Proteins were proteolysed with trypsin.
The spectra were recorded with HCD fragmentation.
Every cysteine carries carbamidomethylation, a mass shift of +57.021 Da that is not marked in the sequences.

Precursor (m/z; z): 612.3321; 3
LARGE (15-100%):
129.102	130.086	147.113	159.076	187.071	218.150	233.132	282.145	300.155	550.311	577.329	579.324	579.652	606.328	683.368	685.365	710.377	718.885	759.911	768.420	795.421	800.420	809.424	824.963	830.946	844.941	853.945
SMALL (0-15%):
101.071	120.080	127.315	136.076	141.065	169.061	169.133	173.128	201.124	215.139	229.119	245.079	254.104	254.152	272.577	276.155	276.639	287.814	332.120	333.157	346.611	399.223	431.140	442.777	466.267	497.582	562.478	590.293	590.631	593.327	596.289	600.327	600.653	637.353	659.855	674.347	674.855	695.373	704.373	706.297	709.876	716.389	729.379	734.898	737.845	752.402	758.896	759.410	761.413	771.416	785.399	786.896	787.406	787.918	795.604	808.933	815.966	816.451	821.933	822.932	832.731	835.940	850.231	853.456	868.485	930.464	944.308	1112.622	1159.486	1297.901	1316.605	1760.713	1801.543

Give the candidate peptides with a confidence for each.
[Acetyl]-GSLVAPDRLRFDFTAK
Estimated confidence: 99%

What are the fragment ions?
- y1, 147.113
- y2, 218.150
- y4, 466.267
- y9^2, 577.329
- y11^2, 683.368
- y12^2, 718.885
- y13^2, 768.420
- y14^2, 824.963
- y14^3, 550.311
- y15^2, 868.485
- y15^3, 579.324
- b2, 187.071
- b3, 300.155
- b4, 399.223
- b12^2, 685.365
- b13^2, 758.896
- b14^2, 809.424
- b15^2, 844.941
- y1-H2O, 129.102
- y1-NH3, 130.086
- y2-NH3, 201.124
- y11-NH3^2, 674.855
- y12-H2O^2, 709.876
- y12-NH3^2, 710.377
- y13-H2O^2, 759.410
- y13-NH3^2, 759.911
- y14-NH3^2, 816.451
- b2-H2O, 169.061
- b3-H2O, 282.145
- b14-H2O^2, 800.420
- b15-H2O^2, 835.940
- a2, 159.076
- precursor-H2O^3, 606.328
- immonium F, 120.080